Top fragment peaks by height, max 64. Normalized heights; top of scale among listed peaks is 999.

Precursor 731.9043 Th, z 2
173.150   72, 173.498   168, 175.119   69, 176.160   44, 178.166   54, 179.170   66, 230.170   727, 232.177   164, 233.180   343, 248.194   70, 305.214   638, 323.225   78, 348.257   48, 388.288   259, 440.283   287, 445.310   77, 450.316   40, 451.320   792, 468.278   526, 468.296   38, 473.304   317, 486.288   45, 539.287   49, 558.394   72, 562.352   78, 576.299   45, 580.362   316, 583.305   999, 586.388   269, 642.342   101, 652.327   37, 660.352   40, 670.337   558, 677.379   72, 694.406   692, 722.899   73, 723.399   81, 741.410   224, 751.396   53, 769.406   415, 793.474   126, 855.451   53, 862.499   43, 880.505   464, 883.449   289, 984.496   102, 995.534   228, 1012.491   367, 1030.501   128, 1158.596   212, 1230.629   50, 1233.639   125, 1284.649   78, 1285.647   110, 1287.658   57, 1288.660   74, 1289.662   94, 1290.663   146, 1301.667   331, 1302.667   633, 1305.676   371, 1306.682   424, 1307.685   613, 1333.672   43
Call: [TMTpro]-YDSVNEK[TMTpro]
Confidence: confident
Modifications: a TMTpro tag on the N-terminus and a TMTpro tag on K7; Formula: C52[13C]14H105N11[15N]4O21; Calculated monoisotopic mass: 1461.7961 Da; Precursor mass error: -1.4 ppm; Bonds covered: 6 of 6; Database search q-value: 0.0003; Taxon: Rattus norvegicus; Neutral mass: 1461.794 Da
Peak labels: 451.320 y1 | 580.362 y2 | 694.406 y3 | 793.474 y4 | 880.505 y5 | 995.534 y6 | 468.278 b1 | 583.305 b2 | 670.337 b3 | 769.406 b4 | 883.449 b5 | 1012.491 b6 | 562.352 y2-18 | 677.379 y3-17 | 862.499 y5-18 | 652.327 b3-18 | 751.396 b4-18 | 440.283 a1 | 642.342 a3 | 741.410 a4 | 855.451 a5 | 984.496 a6 | 722.899 precursor-18^2 | 723.399 precursor-17^2 | 305.214 cleaved tag

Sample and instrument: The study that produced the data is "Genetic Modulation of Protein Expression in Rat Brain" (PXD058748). The sample derives from Rattus norvegicus. Sample conditions: material: whole brain. The protease here was trypsin. Mass spectrometer Orbitrap Fusion, fragmentation HCD.